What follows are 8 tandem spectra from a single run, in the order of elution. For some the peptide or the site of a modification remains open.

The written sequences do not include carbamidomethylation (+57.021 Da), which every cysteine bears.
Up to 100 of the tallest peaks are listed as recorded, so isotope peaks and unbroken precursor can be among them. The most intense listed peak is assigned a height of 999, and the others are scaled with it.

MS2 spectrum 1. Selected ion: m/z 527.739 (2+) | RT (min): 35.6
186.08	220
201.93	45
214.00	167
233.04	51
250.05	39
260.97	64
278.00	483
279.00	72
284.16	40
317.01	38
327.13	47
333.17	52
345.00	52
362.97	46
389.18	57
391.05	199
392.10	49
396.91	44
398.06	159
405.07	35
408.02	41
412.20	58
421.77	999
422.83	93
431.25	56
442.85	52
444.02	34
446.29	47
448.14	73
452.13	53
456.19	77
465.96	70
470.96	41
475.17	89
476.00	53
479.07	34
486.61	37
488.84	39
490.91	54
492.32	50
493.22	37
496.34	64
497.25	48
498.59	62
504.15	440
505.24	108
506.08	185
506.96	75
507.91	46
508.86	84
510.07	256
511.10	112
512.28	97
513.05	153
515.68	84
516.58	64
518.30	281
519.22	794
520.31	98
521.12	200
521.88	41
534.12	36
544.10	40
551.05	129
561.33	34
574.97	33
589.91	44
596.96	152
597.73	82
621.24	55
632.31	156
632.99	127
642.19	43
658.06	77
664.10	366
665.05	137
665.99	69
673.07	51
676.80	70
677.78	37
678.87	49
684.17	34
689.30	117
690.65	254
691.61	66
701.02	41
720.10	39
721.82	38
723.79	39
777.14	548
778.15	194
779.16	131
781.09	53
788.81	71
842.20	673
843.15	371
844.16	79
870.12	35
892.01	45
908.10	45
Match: YNLCPEMK, 75%
Fragment matches: 250.05 a2; 278.00 y2 or b2; 362.97 a3; 391.05 b3; 392.10 b3 13C; 504.15 y4; 505.24 y4 13C; 534.12 b4-NH3; 551.05 b4; 664.10 y5; 665.05 y5 13C; 777.14 y6 or b6

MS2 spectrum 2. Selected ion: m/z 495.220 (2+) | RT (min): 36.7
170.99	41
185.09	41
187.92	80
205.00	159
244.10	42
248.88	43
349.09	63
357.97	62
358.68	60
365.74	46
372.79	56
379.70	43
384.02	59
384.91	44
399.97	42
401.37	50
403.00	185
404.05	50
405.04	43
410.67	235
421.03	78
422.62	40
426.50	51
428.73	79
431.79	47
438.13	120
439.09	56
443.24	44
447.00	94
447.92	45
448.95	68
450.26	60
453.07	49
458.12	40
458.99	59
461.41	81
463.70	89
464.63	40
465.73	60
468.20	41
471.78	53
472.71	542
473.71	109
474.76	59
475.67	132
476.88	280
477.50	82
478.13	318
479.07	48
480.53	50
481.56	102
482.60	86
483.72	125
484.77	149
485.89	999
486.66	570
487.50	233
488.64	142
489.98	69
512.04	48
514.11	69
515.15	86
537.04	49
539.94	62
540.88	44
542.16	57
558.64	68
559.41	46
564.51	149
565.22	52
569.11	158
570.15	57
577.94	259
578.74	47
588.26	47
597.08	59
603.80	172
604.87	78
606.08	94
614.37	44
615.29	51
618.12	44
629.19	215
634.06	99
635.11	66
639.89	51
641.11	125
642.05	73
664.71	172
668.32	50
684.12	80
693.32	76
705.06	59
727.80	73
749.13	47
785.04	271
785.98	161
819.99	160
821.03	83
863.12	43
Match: unidentified

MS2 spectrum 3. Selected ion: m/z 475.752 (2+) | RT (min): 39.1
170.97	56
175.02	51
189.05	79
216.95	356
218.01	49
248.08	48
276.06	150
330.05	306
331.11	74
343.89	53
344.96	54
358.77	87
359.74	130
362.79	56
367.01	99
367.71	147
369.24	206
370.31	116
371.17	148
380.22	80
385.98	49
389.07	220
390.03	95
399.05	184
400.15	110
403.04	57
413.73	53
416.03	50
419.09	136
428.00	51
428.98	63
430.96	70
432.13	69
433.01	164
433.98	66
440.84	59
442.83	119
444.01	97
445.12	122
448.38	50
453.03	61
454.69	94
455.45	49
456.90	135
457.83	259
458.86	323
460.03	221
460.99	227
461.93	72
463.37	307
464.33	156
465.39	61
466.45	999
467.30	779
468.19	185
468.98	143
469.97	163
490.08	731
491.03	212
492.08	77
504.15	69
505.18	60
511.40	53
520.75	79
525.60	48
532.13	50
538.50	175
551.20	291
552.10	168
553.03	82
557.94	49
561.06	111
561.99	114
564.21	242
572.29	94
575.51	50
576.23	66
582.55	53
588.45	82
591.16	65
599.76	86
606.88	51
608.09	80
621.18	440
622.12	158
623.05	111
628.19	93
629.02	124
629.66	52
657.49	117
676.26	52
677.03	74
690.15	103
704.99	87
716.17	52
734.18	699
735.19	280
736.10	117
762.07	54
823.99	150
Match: TDLMTITR, 80%
Fragment matches: 175.02 y1; 216.95 b2; 276.06 y2; 330.05 b3; 367.71 y6++; 389.07 y3; 460.99 b4; 461.93 b4 13C; 466.45 precursor-H2O++; 490.08 y4; 491.03 y4 13C; 621.18 y5; 622.12 y5 13C; 716.17 y6-H2O; 734.18 y6; 735.19 y6 13C

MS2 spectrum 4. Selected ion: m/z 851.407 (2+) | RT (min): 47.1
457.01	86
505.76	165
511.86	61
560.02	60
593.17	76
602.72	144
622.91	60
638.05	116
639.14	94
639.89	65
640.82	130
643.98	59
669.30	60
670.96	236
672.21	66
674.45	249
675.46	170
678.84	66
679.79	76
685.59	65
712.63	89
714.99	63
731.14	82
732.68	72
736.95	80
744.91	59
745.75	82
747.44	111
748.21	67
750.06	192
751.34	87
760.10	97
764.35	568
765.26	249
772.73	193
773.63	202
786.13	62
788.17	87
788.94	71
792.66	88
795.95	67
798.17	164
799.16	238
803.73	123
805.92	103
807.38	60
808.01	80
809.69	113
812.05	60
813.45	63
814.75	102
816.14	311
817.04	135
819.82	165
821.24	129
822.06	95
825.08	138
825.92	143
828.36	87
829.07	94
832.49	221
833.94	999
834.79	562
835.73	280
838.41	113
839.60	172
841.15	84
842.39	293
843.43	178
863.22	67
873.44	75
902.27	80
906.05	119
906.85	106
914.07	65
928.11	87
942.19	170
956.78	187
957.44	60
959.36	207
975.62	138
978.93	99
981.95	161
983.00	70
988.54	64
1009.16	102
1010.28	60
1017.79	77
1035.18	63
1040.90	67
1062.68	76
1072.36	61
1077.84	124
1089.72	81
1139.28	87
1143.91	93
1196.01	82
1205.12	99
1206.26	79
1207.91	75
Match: no peptide assigned

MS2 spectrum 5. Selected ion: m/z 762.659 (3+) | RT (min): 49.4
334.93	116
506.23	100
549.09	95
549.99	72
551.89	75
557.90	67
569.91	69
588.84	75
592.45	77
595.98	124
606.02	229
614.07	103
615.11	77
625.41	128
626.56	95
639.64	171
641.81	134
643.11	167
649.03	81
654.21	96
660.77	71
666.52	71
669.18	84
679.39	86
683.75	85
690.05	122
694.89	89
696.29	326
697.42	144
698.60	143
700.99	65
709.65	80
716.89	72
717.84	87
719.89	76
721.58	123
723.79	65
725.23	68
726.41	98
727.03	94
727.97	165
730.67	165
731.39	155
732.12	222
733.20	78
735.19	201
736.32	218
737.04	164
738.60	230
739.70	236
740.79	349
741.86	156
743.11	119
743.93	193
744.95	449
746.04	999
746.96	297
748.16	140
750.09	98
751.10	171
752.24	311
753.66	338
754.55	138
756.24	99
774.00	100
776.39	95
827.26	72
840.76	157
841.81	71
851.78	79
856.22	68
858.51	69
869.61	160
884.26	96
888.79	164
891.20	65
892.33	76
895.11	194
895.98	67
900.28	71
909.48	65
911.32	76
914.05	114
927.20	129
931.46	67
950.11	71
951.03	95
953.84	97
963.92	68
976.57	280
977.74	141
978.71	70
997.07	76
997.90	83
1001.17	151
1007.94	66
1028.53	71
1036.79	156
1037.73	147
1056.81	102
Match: DDEGKAEVAEAYICEGDVCR, 95%
Fragment matches: 334.93 y2; 549.09 y4; 606.02 y5; 639.64 b12++; 696.29 b13++; 721.58 y12++; 735.19 y6; 744.95 b7; 776.39 b14++; 840.76 b15++; 895.11 y7; 895.98 y7 13C; 963.92 y17++; 976.57 b18++; 1028.53 y18++

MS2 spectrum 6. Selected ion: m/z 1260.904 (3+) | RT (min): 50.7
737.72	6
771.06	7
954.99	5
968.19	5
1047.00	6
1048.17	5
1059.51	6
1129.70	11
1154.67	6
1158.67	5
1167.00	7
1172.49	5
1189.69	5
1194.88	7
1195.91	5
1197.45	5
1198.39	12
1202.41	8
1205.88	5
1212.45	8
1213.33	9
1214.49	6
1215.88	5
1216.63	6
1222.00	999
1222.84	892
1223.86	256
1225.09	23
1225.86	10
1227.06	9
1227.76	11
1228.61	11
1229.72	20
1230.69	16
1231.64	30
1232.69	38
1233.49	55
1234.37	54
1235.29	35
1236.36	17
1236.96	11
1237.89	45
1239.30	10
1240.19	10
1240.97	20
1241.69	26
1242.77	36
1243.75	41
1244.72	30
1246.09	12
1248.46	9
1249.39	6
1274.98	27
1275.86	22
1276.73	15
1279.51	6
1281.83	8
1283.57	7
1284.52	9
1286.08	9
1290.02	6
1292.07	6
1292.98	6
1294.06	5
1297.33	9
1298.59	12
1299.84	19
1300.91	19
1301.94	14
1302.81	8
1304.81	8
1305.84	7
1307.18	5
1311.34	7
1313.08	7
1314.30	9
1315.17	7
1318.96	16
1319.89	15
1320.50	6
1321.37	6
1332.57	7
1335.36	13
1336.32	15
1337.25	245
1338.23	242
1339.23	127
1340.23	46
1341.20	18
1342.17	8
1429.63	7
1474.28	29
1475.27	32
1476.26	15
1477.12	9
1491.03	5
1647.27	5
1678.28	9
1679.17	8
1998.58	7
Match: no peptide assigned

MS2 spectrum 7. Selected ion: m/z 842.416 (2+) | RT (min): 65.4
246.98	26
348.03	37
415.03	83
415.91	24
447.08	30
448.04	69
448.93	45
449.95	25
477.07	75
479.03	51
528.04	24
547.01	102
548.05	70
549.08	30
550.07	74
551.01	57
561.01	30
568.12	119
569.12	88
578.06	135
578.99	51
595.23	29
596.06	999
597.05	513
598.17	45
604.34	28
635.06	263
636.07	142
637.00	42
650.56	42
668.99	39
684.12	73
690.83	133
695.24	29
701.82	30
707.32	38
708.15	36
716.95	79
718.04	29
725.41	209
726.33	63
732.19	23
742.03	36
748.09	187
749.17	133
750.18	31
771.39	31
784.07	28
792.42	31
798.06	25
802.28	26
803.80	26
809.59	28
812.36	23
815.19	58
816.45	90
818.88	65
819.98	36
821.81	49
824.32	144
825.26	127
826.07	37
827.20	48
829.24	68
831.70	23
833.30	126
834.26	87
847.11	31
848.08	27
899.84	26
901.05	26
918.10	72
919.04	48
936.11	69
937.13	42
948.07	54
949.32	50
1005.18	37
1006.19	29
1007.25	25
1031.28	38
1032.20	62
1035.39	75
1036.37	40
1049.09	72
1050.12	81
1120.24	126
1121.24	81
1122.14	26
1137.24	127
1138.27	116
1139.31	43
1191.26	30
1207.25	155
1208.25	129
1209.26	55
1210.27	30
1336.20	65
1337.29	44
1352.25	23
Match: none found

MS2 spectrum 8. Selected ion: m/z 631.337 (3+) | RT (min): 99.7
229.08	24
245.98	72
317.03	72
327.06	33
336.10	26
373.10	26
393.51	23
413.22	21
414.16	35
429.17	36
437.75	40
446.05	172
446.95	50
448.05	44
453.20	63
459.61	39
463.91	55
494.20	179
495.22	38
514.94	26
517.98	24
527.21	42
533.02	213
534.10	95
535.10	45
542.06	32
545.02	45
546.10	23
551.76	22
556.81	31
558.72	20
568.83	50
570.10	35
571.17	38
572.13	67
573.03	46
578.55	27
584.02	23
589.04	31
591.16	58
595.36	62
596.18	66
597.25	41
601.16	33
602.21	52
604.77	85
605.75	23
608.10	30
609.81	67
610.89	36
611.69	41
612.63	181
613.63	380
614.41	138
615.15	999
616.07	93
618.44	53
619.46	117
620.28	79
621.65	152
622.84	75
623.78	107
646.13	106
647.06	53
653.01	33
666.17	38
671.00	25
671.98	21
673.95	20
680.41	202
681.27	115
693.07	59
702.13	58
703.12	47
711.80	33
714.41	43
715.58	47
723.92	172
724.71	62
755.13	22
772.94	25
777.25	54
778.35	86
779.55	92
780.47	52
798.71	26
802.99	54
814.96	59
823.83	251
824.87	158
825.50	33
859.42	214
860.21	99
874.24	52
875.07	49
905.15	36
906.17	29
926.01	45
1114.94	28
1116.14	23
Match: AALSAMASVTEILSVMAAR, 50%
Fragment matches: 414.16 b5; 779.55 b16-H2O++; 823.83 b17++; 859.42 b18++

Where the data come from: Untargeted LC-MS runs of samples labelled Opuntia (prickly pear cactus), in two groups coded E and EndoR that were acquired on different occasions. Cleaved with trypsin. Peptides were fragmented with CID. Fragments were measured at unit resolution, so match them within 0.5 m/z.